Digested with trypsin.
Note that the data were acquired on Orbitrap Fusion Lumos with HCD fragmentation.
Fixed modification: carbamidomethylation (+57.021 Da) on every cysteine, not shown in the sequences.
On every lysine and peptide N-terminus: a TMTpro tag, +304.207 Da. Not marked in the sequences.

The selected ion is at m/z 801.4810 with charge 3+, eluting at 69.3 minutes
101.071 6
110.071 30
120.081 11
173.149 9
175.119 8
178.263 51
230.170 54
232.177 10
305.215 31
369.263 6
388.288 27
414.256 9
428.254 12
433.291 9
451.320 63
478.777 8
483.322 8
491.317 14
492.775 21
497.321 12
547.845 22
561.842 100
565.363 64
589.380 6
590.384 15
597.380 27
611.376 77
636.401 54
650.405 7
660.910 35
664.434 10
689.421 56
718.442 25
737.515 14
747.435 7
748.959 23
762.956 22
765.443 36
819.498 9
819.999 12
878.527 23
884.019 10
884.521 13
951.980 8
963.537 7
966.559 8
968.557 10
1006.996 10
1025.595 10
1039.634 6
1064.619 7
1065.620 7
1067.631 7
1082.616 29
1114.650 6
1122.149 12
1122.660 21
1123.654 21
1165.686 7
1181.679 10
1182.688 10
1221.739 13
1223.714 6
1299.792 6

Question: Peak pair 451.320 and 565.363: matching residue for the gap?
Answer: The observed gap, 114.043, agrees with the residue mass of asparagine (N), 114.043.

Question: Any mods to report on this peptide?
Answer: No modifications to list.

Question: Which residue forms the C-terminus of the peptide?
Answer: K, lysine.

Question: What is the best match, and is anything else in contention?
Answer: KQQEVVGFLEANK
Estimated probability: 99%

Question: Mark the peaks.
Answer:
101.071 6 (immonium Q)
110.071 30 (unknown)
120.081 11 (immonium F)
173.149 9 (unknown)
175.119 8 (unknown)
178.263 51 (unknown)
230.170 54 (unknown)
232.177 10 (unknown)
305.215 31 (intact tag)
369.263 6 (b1^2)
388.288 27 (unknown)
414.256 9 (unknown)
428.254 12 (unknown)
433.291 9 (b2^2)
451.320 63 (y1)
478.777 8 (unknown)
483.322 8 (unknown)
491.317 14 (unknown)
492.775 21 (unknown)
497.321 12 (b3^2)
547.845 22 (unknown)
561.842 100 (b4^2)
565.363 64 (y2)
589.380 6 (unknown)
590.384 15 (unknown)
597.380 27 (unknown)
611.376 77 (b5^2)
636.401 54 (y3)
650.405 7 (unknown)
660.910 35 (b6^2)
664.434 10 (unknown)
689.421 56 (b7^2)
718.442 25 (unknown)
737.515 14 (b1)
747.435 7 (y4-H2O)
748.959 23 (unknown)
762.956 22 (b8^2)
765.443 36 (y4)
819.498 9 (b9^2)
819.999 12 (b9^2+i)
878.527 23 (y5)
884.019 10 (b10^2)
884.521 13 (b10^2+i)
951.980 8 (unknown)
963.537 7 (unknown)
966.559 8 (unknown)
968.557 10 (unknown)
1006.996 10 (unknown)
1025.595 10 (y6)
1039.634 6 (unknown)
1064.619 7 (unknown)
1065.620 7 (unknown)
1067.631 7 (unknown)
1082.616 29 (y7)
1114.650 6 (unknown)
1122.149 12 (unknown)
1122.660 21 (unknown)
1123.654 21 (unknown)
1165.686 7 (unknown)
1181.679 10 (y8)
1182.688 10 (y8+i)
1221.739 13 (b5)
1223.714 6 (unknown)
1299.792 6 (unknown)

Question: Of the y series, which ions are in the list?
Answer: y1, y2, y3, y4, y5, y6, y7 and y8.

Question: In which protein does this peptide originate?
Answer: SH3 domain-binding glutamic acid-rich protein (Sh3bgr, Q9WUZ7), residues 19 to 31.

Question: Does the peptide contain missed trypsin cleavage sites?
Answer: Uncut after K1; total 1.

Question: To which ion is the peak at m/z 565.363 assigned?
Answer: You are looking at y2 at m/z 565.363, which corresponds to the last 2 residues (NK), charge 1+.